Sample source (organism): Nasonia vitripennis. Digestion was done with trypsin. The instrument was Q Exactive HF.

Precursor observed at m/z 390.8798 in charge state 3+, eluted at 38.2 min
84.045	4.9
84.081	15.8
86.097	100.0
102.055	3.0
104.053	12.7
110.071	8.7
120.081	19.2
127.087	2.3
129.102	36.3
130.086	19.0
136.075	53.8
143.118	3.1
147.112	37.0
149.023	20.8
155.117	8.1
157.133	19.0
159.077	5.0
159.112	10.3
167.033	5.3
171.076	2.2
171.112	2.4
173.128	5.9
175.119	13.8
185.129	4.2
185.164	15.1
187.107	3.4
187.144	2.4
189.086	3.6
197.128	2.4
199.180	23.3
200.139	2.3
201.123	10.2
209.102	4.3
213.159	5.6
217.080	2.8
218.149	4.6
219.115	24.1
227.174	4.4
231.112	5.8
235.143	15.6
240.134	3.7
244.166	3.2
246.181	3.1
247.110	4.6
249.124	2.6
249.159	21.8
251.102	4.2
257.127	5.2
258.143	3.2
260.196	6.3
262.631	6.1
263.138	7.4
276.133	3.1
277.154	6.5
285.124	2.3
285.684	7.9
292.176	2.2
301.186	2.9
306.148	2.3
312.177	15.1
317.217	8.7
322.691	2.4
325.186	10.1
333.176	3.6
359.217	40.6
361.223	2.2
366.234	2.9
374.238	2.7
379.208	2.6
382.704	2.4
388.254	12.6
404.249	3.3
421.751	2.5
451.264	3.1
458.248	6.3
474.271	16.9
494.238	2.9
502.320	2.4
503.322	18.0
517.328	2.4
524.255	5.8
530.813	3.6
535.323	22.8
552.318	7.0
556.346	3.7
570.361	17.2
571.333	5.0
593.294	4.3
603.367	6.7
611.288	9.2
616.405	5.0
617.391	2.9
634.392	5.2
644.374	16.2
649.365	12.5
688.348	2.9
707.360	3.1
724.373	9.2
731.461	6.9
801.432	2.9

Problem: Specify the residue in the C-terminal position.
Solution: It is arginine (R).

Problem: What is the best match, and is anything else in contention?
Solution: ALYVISPDHR
Match confidence: firm, 98%
Other possibilities: -

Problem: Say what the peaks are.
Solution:
immonium L/I: 86.097
immonium H: 110.071
immonium Y: 136.075
a2: 157.133
y1: 175.119
b2: 185.129
y4^2+: 262.631
y5^2+: 306.148
y2: 312.177
y4: 524.255
y5: 611.288
y6: 724.373
Further peaks fit a co-eluting peptide: M(+15.99)VFAGLK (2+, m/z 391.22): y1 147.112, b2 247.110, y2 260.196, y3 317.217, y4 388.254, y5 535.323, y6 634.392